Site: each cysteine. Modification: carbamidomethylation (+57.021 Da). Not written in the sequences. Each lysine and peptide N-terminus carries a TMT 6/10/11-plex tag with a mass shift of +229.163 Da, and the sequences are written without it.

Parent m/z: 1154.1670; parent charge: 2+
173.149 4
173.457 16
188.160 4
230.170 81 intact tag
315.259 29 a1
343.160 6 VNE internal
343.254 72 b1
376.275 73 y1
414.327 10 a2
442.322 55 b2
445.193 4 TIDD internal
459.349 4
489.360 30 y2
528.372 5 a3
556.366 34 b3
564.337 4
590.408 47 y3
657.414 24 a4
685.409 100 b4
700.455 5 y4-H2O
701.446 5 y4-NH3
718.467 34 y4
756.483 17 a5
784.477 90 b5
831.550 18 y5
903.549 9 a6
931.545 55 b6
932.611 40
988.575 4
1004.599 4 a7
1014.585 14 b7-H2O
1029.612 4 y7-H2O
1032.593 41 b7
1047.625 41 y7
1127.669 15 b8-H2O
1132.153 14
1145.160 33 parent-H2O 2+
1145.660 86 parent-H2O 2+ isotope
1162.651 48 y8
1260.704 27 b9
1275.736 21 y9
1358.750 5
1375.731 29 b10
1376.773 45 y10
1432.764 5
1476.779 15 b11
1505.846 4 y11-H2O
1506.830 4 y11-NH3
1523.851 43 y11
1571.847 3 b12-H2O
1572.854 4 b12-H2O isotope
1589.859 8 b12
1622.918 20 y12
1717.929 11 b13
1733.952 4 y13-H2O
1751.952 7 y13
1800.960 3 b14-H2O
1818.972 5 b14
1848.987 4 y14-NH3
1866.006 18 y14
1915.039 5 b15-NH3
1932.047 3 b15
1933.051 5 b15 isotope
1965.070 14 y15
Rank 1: LVNEVFTIDDTLQTLK - 99%
PTMs: only the fixed ones; Theoretical neutral mass: 2306.3139 Da; Matched intensity: 93%; Observed mass: 2306.319 Da; Residues the ladder does not order: none

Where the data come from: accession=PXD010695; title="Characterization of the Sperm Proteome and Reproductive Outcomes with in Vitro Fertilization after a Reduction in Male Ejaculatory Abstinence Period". The sample derives from Homo sapiens. Experimental condition: material: sperm from semen; clinical group: normal. Proteins were digested with trypsin. Recorded with HCD fragmentation (instrument: Orbitrap Fusion).